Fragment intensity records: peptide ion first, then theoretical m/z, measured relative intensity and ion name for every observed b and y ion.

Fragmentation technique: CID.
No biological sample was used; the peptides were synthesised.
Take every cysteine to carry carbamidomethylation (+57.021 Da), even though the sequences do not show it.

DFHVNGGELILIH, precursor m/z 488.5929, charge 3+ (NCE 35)
156.077   0.132 [y1]
248.168   0.158 [y4++]
263.103   0.026 [b2]
269.161   0.342 [y2]
304.710   0.342 [y5++]
364.162   0.079 [b7++]
369.231   0.053 [y6++]
382.245   0.974 [y3]
397.742   0.053 [y7++]
426.253   0.053 [y8++]
428.683   0.500 [b8++]
483.274   0.026 [y9++]
495.329   0.869 [y4]
532.809   0.053 [y10++]
541.767   1.000 [b10++]
598.309   0.237 [b11++]
601.338   0.263 [y11++]
608.413   0.447 [y5]
613.273   0.079 [b5]
654.851   0.105 [b12++]
727.316   0.053 [b7]
737.456   0.053 [y6]
856.358   0.526 [b8]
969.442   0.237 [b9]

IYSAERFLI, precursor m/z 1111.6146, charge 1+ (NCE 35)
435.224   0.040 [b4]
548.355   0.240 [y4]
564.266   0.020 [b5]
677.398   0.030 [y5]
720.367   0.350 [b6]
748.435   0.050 [y6]
835.467   0.060 [y7]
867.436   0.120 [b7]
980.520   0.240 [b8]
998.531   1.000 [y8]

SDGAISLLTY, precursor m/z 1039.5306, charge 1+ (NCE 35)
331.125   0.011 [b4]
396.213   0.022 [y3]
444.209   0.132 [b5]
509.297   0.044 [y4]
531.241   0.077 [b6]
596.329   0.165 [y5]
644.325   0.450 [b7]
709.413   0.231 [y6]
757.409   0.890 [b8]
837.472   0.022 [y8]
858.457   1.000 [b9]

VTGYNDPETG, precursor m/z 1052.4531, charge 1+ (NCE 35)
403.182   0.400 [y4]
421.208   0.040 [b4]
518.209   0.210 [y5]
535.251   0.090 [b5]
632.252   0.460 [y6]
650.278   1.000 [b6]
747.331   0.020 [b7]
795.316   0.090 [y7]
852.337   0.450 [y8]
876.373   0.550 [b8]
953.385   0.070 [y9]
977.421   0.830 [b9]

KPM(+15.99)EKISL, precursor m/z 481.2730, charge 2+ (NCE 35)
219.134   0.771 [y2]
226.155   0.122 [b2]
332.218   0.095 [y3]
368.699   0.014 [y6++]
372.210   0.189 [b6++]
373.190   0.081 [b3]
415.726   0.784 [b7++]
417.225   1.000 [y7++]
460.313   0.068 [y4]
502.233   0.135 [b4]
589.356   0.108 [y5]
630.328   0.324 [b5]
736.391   0.135 [y6]
743.412   0.648 [b6]
830.444   0.054 [b7]
833.444   0.541 [y7]

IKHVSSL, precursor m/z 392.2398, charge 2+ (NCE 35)
132.102   0.190 [y1]
219.134   0.390 [y2]
239.660   0.010 [b4++]
242.186   0.280 [b2]
271.650   0.020 [y5++]
283.176   0.020 [b5++]
306.166   0.360 [y3]
326.692   0.500 [b6++]
335.698   0.860 [y6++]
379.245   0.150 [b3]
405.234   0.070 [y4]
478.314   0.780 [b4]
542.293   1.000 [y5]
565.346   0.320 [b5]
652.378   0.210 [b6]
670.388   0.690 [y6]

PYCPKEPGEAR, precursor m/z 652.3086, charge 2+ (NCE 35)
246.156   0.170 [y2]
261.123   0.120 [b2]
393.709   0.110 [y7++]
421.154   0.350 [b3]
442.235   0.030 [y8++]
522.251   0.620 [y9++]
529.273   0.540 [y5]
603.782   0.160 [y10++]
658.315   0.050 [y6]
775.344   0.140 [b6]
786.410   0.050 [y7]
883.463   1.000 [y8]
1043.494   0.110 [y9]
1058.461   0.180 [b9]
1129.498   0.020 [b10]

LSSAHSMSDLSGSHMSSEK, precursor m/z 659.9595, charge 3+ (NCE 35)
201.123   0.049 [b2]
225.613   0.049 [y4++]
248.629   0.024 [b5++]
276.155   0.049 [y2]
288.155   0.049 [b3]
292.145   0.024 [b6++]
357.666   0.049 [b7++]
359.193   0.122 [b4]
363.187   0.073 [y3]
401.182   0.049 [b8++]
403.179   0.049 [y7++]
431.690   0.122 [y8++]
450.219   0.268 [y4]
458.695   0.195 [b9++]
475.206   0.268 [y9++]
496.251   0.219 [b5]
515.237   0.146 [b10++]
531.748   0.805 [y10++]
558.753   0.268 [b11++]
581.260   0.366 [y5]
583.283   0.122 [b6]
587.264   0.342 [b12++]
589.261   0.122 [y11++]
630.780   0.244 [b13++]
632.777   0.561 [y12++]
698.298   0.219 [y13++]
699.309   0.195 [b14++]
714.324   0.098 [b7]
718.319   0.268 [y6]
741.814   0.610 [y14++]
764.830   0.098 [b15++]
801.356   0.317 [b8]
805.351   0.073 [y7]
808.346   0.195 [b16++]
810.343   0.732 [y15++]
845.862   0.171 [y16++]
851.862   0.098 [b17++]
862.372   0.317 [y8]
889.378   0.512 [y17++]
916.383   1.000 [b9]
932.894   0.219 [y18++]
949.404   0.390 [y9]
1029.467   0.122 [b10]
1062.488   0.098 [y10]
1116.499   0.049 [b11]
1173.521   0.049 [b12]
1482.620   0.024 [y14]

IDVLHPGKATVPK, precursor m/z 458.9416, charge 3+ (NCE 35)
147.113   0.020 [y1]
229.118   0.180 [b2]
244.166   0.040 [y2]
328.187   0.050 [b3]
343.234   0.010 [y3]
350.721   0.030 [y7++]
399.248   0.210 [y8++]
430.753   0.090 [b8++]
441.271   0.060 [b4]
444.282   0.050 [y4]
467.777   0.140 [y9++]
515.319   0.040 [y5]
516.795   0.030 [b10++]
524.319   0.250 [y10++]
566.330   0.030 [b11++]
573.853   1.000 [y11++]
578.330   0.060 [b5]
614.856   0.040 [b12++]
631.367   0.800 [y12++]
643.414   0.030 [y6]
700.435   0.010 [y7]
732.404   0.070 [b7]
797.488   0.080 [y8]

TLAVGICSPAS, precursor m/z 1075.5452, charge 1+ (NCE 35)
361.172   0.040 [y4]
385.245   0.010 [b4]
442.266   0.040 [b5]
521.202   0.180 [y5]
555.350   0.120 [b6]
634.286   0.040 [y6]
691.308   0.250 [y7]
715.381   0.180 [b7]
790.376   0.420 [y8]
802.413   0.560 [b8]
861.413   0.400 [y9]
899.466   0.120 [b9]
970.503   1.000 [b10]